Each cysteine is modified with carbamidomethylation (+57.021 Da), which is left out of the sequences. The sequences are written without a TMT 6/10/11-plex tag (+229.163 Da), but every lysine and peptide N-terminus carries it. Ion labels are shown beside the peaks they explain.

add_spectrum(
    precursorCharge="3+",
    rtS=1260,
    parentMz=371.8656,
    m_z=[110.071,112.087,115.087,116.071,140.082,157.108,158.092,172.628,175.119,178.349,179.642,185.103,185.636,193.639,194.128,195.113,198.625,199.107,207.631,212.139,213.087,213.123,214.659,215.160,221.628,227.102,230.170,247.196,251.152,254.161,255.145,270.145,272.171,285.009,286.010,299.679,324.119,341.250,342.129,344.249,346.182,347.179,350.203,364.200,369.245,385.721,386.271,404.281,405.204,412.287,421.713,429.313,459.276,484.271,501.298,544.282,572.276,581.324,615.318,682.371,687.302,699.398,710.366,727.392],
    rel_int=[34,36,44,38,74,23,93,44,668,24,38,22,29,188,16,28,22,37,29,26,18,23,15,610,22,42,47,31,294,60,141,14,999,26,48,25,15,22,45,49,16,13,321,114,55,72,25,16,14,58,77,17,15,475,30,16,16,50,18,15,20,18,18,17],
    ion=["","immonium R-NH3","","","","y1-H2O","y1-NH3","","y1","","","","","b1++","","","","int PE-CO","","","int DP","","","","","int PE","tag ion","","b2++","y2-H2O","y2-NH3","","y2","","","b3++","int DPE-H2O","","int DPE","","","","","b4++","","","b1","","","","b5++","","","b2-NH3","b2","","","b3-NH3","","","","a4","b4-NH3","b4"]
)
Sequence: RDPEDPR [0.98]
Calculated monoisotopic mass: 1112.5777 Da; Precursor mass error: -2.5 ppm; Explained intensity: 64%; Precursor neutral mass: 1112.575 Da; Specificity: one end was not made by the enzyme; Residues whose order the peaks leave open: none

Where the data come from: The study covers Homo sapiens and Mus musculus. Recorded for this sample: material: patient-derived xenograft tumor; clinical group: ER-positive breast cancer; fraction: 04. The digest was prepared with trypsin. How were the spectra acquired? On LTQ Orbitrap, using HCD.